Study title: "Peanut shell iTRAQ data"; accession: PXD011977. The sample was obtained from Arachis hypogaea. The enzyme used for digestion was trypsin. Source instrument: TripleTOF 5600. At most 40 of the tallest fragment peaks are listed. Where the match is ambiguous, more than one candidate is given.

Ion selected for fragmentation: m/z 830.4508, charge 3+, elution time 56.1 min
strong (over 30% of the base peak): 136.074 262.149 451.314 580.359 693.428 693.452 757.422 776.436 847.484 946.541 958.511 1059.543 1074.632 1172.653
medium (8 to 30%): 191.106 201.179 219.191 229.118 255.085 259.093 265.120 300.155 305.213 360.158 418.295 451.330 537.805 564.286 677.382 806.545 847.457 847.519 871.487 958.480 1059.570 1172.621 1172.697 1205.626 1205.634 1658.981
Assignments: 262.149 (y2), 564.286 (b3), 776.436 (b5), 946.541 (b7), 1205.634 (b9)
Best candidate: (itraq8)-SGDLVAVQMILTSNPLAVNSR
How sure: high, 90%
PTMs: an iTRAQ 8-plex tag on the N-terminus; Chemical formula: C100[13C]7H185N30[15N]O34S; Calculated mass: 2488.3626 Da; Backbone bonds with an ion: 5 of 20; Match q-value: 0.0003; Neutral mass: 2488.331 Da; Stretches of unproven order: S1-D3, L4-V5, A6-V7, Q8-M9, I10-N19, S20-R21